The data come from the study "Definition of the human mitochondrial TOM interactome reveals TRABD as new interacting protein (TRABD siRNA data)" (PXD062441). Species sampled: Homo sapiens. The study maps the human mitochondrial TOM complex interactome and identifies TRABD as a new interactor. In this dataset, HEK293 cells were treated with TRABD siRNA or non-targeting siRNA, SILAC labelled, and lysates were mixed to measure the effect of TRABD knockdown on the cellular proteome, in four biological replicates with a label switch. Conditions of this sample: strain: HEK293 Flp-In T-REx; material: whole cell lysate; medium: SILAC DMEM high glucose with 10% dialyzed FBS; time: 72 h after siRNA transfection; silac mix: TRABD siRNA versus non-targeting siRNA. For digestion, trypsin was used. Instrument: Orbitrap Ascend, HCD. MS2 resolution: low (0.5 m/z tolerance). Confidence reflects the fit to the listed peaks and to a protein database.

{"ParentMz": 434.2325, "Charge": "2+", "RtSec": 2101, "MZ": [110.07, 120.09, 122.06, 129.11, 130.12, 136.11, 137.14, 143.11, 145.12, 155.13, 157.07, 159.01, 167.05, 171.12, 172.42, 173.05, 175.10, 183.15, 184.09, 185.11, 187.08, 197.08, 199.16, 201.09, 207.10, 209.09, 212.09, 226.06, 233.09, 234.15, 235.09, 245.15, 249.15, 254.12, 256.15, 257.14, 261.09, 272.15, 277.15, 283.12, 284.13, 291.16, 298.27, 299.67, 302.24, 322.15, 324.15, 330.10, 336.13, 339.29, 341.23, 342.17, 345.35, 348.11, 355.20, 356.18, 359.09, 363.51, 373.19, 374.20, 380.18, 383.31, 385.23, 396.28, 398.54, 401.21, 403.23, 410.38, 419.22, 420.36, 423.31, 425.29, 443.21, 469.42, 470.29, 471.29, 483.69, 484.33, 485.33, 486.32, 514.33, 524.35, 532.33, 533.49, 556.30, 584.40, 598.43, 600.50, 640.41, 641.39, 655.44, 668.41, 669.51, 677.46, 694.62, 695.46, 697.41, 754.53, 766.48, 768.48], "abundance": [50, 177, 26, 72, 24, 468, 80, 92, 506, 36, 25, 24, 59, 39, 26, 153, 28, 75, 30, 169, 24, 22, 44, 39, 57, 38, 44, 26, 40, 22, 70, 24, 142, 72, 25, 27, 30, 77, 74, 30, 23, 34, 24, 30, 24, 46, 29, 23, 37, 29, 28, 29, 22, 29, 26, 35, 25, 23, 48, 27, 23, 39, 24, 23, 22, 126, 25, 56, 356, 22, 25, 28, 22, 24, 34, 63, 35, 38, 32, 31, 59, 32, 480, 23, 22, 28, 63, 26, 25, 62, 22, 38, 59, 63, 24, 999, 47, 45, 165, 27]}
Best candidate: TAYLFSR[Label:13C(6)15N(4)], probability 0.99
Modified residues: a heavy SILAC label on R7 | Theoretical neutral mass: 866.4526 Da | Precursor mass error: -2.4 ppm | Bonds covered: 6 of 6 | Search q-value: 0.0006 | Source protein: Exportin-T (XPOT, O43592) | Protein positions: 544-550 | Species: Homo sapiens | Observed mass: 866.450 Da
Annotated peaks: 120.09: immonium F; 136.11: immonium Y; 145.12: a2; 155.13: b2-H2O; 173.05: b2; 185.11: y1; 254.12: y2-H2O; 272.15: y2; 336.13: b3; 401.21: y3-H2O; 419.22: y3; 420.36: y3 isotope; 514.33: y4-H2O; 532.33: y4; 533.49: y4 isotope; 695.46: y5; 766.48: y6